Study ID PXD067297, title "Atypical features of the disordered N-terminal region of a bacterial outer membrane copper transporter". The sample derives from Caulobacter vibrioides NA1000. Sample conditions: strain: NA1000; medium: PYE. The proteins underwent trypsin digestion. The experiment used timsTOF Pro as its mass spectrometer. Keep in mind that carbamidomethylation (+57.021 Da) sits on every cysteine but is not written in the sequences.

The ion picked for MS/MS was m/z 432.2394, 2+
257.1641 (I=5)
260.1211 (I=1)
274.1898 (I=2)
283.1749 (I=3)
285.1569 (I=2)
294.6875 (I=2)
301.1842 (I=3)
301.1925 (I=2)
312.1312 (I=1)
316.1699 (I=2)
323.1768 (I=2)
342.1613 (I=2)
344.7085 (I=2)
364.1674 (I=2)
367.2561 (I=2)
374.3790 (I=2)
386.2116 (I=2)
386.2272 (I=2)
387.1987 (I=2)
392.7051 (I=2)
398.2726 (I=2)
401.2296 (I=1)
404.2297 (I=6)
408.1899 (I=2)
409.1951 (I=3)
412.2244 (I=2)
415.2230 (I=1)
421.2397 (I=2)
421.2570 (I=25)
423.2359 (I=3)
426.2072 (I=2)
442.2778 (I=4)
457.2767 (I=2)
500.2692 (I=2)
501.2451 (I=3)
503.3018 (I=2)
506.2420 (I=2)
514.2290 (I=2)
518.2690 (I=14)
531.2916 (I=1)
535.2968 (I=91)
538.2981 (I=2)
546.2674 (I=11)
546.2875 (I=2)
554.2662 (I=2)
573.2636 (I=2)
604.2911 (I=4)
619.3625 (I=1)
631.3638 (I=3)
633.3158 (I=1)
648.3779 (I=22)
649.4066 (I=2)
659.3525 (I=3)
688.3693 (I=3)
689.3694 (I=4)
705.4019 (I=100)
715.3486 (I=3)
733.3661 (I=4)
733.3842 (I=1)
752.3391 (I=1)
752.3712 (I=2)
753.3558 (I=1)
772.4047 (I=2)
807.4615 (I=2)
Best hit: GTGLNFVR 99%
Formula: C38H62N12O11; Error: -2.1 ppm; Share of listed intensity explained: 72%; Backbone bonds with an ion: 6 of 7; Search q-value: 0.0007
Peak assignments: 274.1898 is y2+, 421.2570 is y3+, 535.2968 is y4+, 648.3779 is y5+, 705.4019 is y6+, 689.3694 is b7+, 257.1641 is y2-NH3+, 404.2297 is y3-NH3+, 518.2690 is y4-NH3+, 631.3638 is y5-NH3+, 688.3693 is y6-NH3+, 573.2636 is b6-NH3+, 423.2359 is parent-H2O++, 285.1569 is int. GLN